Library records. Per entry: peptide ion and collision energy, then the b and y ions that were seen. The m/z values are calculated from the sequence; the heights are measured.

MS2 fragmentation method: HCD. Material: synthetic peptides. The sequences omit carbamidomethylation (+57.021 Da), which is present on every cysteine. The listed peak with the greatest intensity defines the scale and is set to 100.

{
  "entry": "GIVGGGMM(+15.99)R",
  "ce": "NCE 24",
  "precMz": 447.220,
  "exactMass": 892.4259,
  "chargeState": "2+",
  "msms": [[624.26,100,"y6"],[723.33,53,"y7"],[362.17,42,"y7++"],[171.11,38,"b2"],[567.24,28,"y5"],[175.12,16,"y1"],[270.18,11,"b3"],[572.29,8,"b7"]]
}

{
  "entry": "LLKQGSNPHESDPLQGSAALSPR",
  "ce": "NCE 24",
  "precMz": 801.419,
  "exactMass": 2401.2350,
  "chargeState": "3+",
  "msms": [[653.82,100,"b12++"],[758.42,72,"y8"],[1096.61,57,"y11"],[1024.49,54,"y20++"],[960.46,53,"y19++"],[822.92,47,"b15++"],[548.81,40,"y11++"],[758.89,38,"b14++"],[886.47,31,"y9"],[1088.54,30,"y21++"],[831.42,27,"y16++"],[359.20,26,"y3"],[552.79,25,"b10++"],[741.43,24,"b7"],[1306.64,22,"b12"],[483.33,21,"b4"],[702.35,20,"b13++"],[851.43,15,"b16++"],[272.17,15,"y2"],[227.18,12,"b2"],[614.36,12,"y6"],[782.89,10,"y15++"],[488.27,10,"b9++"],[175.12,9,"y1"]]
}

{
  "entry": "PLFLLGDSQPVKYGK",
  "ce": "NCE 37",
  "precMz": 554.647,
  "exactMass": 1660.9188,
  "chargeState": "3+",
  "msms": [[691.41,100,"y6"],[211.14,92,"b2"],[358.21,81,"b3"],[367.20,59,"y3"],[471.30,46,"b4"],[495.29,46,"y4"],[204.13,26,"y2"],[346.21,20,"y6++"],[1078.55,17,"y10"],[594.36,14,"y5"],[147.11,13,"y1"],[756.43,13,"b7"],[584.38,12,"b5"],[596.32,10,"y11++"],[1191.64,9,"y11"],[906.50,9,"y8"],[539.78,7,"y10++"],[641.40,5,"b6"],[1021.53,3,"y9"],[453.76,3,"y8++"],[652.86,2,"y12++"],[843.46,2,"b8"],[758.41,2,"b14++"],[511.27,1,"y9++"],[1304.72,1,"y12"],[971.52,1,"b9"],[726.40,1,"y13++"],[819.47,1,"y7"]]
}

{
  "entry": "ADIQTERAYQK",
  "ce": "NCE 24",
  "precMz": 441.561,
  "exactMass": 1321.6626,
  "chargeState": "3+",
  "msms": [[568.81,100,"y9++"],[626.32,72,"y10++"],[512.26,57,"y8++"],[448.24,25,"y7++"],[187.07,15,"b2"],[147.11,6,"y1"],[895.46,4,"y7"],[300.16,2,"b3"]]
}

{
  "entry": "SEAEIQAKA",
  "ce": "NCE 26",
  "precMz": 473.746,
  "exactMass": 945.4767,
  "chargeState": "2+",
  "msms": [[730.41,100,"y7"],[217.08,65,"b2"],[659.37,22,"y6"],[530.33,20,"y5"],[288.12,12,"b3"],[417.25,11,"y4"],[289.19,10,"y3"],[417.16,8,"b4"],[218.15,8,"y2"],[859.45,3,"y8"],[729.34,2,"b7"],[530.25,2,"b5"],[365.71,1,"y7++"],[429.22,1,"b8++"],[658.30,1,"b6"],[265.67,1,"y5++"],[430.23,1,"y8++"]]
}

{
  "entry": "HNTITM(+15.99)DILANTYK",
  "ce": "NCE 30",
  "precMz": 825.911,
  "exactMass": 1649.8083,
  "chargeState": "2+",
  "msms": [[252.11,100,"b2"],[1185.58,38,"y10"],[596.30,34,"y5"],[525.27,29,"y4"],[353.16,27,"b3"],[310.18,24,"y2"],[1399.71,24,"y12"],[829.35,22,"b7"],[942.43,22,"b8"],[147.11,19,"y1"],[411.22,18,"y3"],[709.39,16,"y6"],[1513.76,16,"y13"],[1055.52,15,"b9"],[822.47,14,"y7"],[1126.56,14,"b10"],[466.24,11,"b4"],[937.50,8,"y8"],[1084.53,6,"y9"],[1298.67,6,"y11"],[671.33,6,"b12++"],[1240.60,5,"b11"],[528.26,4,"b9++"]]
}

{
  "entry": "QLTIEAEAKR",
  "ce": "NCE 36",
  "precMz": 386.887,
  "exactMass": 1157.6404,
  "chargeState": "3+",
  "msms": [[703.37,100,"y6"],[574.33,82,"y5"],[374.25,74,"y3"],[175.12,73,"y1"],[503.29,49,"y4"],[303.21,24,"y2"],[287.67,13,"y5++"],[187.63,12,"y3++"],[816.46,9,"y7"],[352.19,5,"y6++"],[408.73,4,"y7++"],[242.15,4,"b2"],[585.32,1,"b5"],[252.15,1,"y4++"],[459.26,1,"y8++"],[917.51,1,"y8"]]
}

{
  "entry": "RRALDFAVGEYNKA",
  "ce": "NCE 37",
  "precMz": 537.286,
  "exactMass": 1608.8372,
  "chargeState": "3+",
  "msms": [[558.30,100,"b10++"],[306.68,74,"b5++"],[493.78,30,"b9++"],[218.15,28,"y2"],[415.74,27,"b7++"],[696.85,20,"b12++"],[639.83,17,"b11++"],[465.27,14,"b8++"],[612.36,11,"b5"],[380.22,10,"b6++"],[830.46,4,"b7"],[332.19,3,"y3"],[1115.60,3,"b10"],[986.55,3,"b9"],[249.17,2,"b4++"],[497.33,2,"b4"],[681.32,2,"y6"],[759.43,2,"b6"],[157.11,1,"b2++"],[192.63,1,"b3++"]]
}

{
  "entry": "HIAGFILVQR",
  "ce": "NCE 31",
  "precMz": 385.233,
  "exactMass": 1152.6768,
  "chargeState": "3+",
  "msms": [[515.33,100,"y4"],[402.25,86,"y3"],[526.28,72,"b5"],[303.18,38,"y2"],[251.15,32,"b2"],[175.12,30,"y1"],[639.36,27,"b6"],[379.21,20,"b4"],[322.19,5,"b3"],[628.41,5,"y5"],[258.17,4,"y4++"],[201.63,3,"y3++"],[752.45,3,"b7"]]
}

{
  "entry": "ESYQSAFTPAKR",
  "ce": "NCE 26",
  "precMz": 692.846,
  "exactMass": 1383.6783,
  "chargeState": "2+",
  "msms": [[877.49,100,"y8"],[719.42,65,"y6"],[584.81,51,"y10++"],[471.30,50,"y4"],[790.46,50,"y7"],[572.35,40,"y5"],[1005.55,28,"y9"],[503.28,23,"y9++"],[628.33,20,"y11++"],[175.12,13,"y1"],[508.20,10,"b4"],[595.24,7,"b5"],[666.27,7,"b6"],[217.08,7,"b2"],[380.15,6,"b3"],[439.25,6,"y8++"],[1168.61,5,"y10"],[914.39,5,"b8"],[813.34,3,"b7"],[303.21,1,"y2"],[395.73,1,"y7++"],[374.25,1,"y3"]]
}

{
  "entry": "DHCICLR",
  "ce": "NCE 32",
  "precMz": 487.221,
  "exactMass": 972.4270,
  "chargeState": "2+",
  "msms": [[721.35,100,"y5"],[253.09,67,"b2"],[561.32,32,"y4"],[429.71,32,"y6++"],[448.23,17,"y3"],[175.12,15,"y1"],[413.12,13,"b3"],[288.20,3,"y2"],[526.21,2,"b4"],[686.24,1,"b5"]]
}

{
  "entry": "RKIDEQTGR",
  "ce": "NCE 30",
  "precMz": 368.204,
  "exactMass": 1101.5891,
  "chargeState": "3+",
  "msms": [[333.19,100,"y3"],[232.14,43,"y2"],[461.25,35,"y4"],[175.12,32,"y1"],[513.31,32,"b4"],[257.16,31,"b4++"],[590.29,29,"y5"],[285.20,22,"b2"],[398.29,11,"b3"],[642.36,7,"b5"]]
}

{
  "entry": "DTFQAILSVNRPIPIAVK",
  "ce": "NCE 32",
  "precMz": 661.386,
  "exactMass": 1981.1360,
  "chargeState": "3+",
  "msms": [[745.97,100,"y14++"],[653.91,46,"y12++"],[710.46,42,"y13++"],[810.00,34,"y15++"],[147.11,26,"y1"],[597.37,22,"y11++"],[217.08,17,"b2"],[883.54,16,"y16++"],[246.18,16,"y2"],[317.22,14,"y3"],[527.36,11,"y5"],[1193.74,10,"y11"],[737.49,9,"y7"],[563.25,7,"b5"],[553.86,6,"y10++"],[364.15,3,"b3"]]
}

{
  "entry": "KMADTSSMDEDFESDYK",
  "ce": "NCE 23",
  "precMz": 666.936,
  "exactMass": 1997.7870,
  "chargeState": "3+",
  "msms": [[903.37,100,"y7"],[721.32,88,"b7"],[641.28,85,"y5"],[788.35,82,"y6"],[512.24,64,"y4"],[852.36,55,"b8"],[1147.44,55,"y9"],[1032.42,44,"y8"],[967.39,43,"b9"],[1211.46,36,"b11"],[606.23,34,"b11++"],[310.18,30,"y2"],[394.68,25,"y6++"],[484.20,24,"b9++"],[634.29,22,"b6"],[547.25,17,"b5"],[548.72,16,"b10++"],[425.20,16,"y3"],[1096.43,13,"b10"],[446.21,13,"b4"],[147.11,12,"y1"],[639.75,11,"y10++"],[331.18,11,"b3"],[452.19,11,"y7++"],[744.29,10,"b13++"],[679.77,9,"b12++"],[574.22,9,"y9++"],[516.71,9,"y8++"],[1278.48,7,"y10"],[683.26,6,"y11++"],[1358.52,2,"b12"],[426.68,2,"b8++"],[845.32,2,"b15++"],[361.16,2,"b7++"]]
}